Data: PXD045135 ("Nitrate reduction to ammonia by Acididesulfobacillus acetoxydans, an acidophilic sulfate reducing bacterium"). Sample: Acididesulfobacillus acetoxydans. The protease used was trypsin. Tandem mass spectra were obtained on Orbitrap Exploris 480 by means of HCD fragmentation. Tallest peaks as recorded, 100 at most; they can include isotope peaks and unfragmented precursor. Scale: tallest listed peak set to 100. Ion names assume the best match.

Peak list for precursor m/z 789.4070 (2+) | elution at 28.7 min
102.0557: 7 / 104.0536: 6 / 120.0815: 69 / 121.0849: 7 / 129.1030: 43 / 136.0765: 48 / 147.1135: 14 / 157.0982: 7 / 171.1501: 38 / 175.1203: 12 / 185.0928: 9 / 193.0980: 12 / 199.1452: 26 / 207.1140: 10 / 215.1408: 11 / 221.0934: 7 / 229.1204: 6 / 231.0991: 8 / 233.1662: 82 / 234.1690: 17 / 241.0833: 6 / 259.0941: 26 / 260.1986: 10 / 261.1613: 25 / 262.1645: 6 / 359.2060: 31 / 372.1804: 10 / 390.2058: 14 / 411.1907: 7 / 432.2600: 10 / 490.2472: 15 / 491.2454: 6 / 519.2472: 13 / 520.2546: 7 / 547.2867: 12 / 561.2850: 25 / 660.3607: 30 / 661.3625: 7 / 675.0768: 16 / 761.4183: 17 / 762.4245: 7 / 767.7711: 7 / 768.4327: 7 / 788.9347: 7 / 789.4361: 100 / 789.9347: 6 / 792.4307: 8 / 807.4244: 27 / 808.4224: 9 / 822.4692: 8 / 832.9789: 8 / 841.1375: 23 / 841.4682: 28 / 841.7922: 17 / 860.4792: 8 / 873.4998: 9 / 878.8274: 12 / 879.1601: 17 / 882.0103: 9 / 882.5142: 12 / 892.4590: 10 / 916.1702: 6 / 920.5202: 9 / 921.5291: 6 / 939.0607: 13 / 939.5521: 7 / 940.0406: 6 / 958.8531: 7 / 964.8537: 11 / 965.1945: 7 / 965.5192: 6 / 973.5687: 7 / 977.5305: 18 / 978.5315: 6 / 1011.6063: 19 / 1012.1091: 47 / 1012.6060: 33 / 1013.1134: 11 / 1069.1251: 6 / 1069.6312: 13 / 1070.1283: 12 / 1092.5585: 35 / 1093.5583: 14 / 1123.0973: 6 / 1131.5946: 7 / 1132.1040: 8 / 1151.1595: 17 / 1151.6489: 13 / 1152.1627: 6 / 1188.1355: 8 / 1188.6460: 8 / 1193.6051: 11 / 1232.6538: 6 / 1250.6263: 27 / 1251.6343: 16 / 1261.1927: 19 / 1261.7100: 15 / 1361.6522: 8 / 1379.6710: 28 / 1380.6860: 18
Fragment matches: 102.0557 [Imm-E]; 104.0536 [Imm-M]; 120.0815 [Imm-F]; 121.0849 [Imm-F iso1]; 171.1501 [a2]; 175.1203 [y1]; 199.1452 [b2]; 359.2060 [y3]; 490.2472 [y4]; 561.2850 [y5]; 660.3607 [y6]; 661.3625 [y6 iso1]; 807.4244 [y7]; 808.4224 [y7 iso1]; 977.5305 [y9]; 978.5315 [y9 iso1]; 1092.5585 [y10]; 1093.5583 [y10 iso1]; 1193.6051 [y11]; 1250.6263 [y12]; 1251.6343 [y12 iso1]; 1361.6522 [y13-H2O]; 1379.6710 [y13]; 1380.6860 [y13 iso1]
ID: VVEGTN[+0.9840]GLFVAMPSR - 99%
Mods: deamidation on N6; Explained intensity: 31%; Bonds covered: 11 of 14; Protein: Putative septation protein SpoVG (spoVG, A0A8S0X393); Protein's organism: Acididesulfobacillus acetoxydans; Residues whose order the peaks leave open: G7-L8, P13-S14